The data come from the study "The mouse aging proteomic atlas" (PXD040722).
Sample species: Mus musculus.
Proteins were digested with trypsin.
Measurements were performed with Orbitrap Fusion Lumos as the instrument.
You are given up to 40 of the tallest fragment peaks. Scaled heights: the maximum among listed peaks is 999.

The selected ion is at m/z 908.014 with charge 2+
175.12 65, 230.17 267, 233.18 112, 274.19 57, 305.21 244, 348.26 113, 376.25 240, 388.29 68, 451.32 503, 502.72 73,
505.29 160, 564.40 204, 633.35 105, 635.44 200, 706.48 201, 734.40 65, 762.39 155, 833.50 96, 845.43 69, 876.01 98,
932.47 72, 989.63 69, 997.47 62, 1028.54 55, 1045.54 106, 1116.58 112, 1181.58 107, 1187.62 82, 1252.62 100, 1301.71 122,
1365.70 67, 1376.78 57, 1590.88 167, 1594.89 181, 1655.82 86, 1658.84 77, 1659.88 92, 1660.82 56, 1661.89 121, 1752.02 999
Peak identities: y1 451.32 | y2 564.40 | y3 635.44 | y4 706.48 | b1 376.25 | b2 505.29 | b3 633.35 | b4 762.39 | y7-CH4SO 989.63 | b5-CH4SO 845.43 | b6-CH4SO 932.47 | b7-CH4SO 1045.54 | b8-CH4SO 1116.58 | b9-CH4SO 1187.62 | a1 348.26 | a4 734.40 | parent-CH4SO++ 876.01 | whole tag 305.21
Sequence: [+304.2071]-AEQEM[+15.9949]SLAALK[+304.2071]
Confidence in the match: firm
Mods: a TMTpro tag on the N-terminus, oxidation on M5 and a TMTpro tag on K11; Formula: C66[13C]14H137N15[15N]4O25S; Monoisotopic mass: 1814.0105 Da; Intensity explained: 48%; Cleavages seen: 8 of 10; Organism: Mus musculus; Observed mass: 1814.013 Da; Order not fixed by the main ion series: M5-L7